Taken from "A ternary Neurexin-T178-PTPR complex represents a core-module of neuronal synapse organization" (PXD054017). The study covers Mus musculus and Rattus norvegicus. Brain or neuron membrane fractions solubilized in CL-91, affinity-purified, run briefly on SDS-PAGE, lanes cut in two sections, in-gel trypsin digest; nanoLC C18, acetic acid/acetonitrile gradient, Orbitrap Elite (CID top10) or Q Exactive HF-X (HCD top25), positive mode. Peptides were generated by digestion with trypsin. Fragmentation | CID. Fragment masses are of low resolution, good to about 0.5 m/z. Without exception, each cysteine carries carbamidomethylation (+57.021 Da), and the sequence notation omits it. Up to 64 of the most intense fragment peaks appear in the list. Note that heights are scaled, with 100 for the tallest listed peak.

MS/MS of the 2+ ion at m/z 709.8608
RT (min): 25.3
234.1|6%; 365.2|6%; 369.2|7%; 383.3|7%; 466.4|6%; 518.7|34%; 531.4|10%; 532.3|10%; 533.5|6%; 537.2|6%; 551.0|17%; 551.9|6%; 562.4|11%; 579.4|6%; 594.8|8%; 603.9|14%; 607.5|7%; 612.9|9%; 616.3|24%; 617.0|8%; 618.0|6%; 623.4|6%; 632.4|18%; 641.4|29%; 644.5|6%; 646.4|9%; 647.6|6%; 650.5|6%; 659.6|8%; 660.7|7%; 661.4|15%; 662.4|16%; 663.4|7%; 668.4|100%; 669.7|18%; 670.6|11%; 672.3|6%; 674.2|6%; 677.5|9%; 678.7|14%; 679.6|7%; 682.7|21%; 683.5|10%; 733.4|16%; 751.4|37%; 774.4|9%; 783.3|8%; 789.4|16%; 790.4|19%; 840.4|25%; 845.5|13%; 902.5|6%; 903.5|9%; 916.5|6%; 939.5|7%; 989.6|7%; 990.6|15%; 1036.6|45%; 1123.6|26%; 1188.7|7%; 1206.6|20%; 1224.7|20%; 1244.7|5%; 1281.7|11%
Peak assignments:
531.4,y5
668.4,y6
840.4,y8
939.5,y9
1036.6,y10
518.7,y10++
1123.6,y11
562.4,y11++
1224.7,y12
612.9,y12++
1281.7,y13
641.4,y13++
579.4,b6
751.4,b8
1244.7,b13
369.2,y3-H2O
650.5,y6-H2O
1206.6,y12-H2O
365.2,b4-H2O
733.4,b8-H2O
Rank 1: HGTSPVGDHGSLVR - 99%
Mass error: +0.6 ppm; Matched intensity: 49%; Backbone bonds with an ion: 9 of 13; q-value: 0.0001; Residues the ladder does not order: G7-D8, G10-V13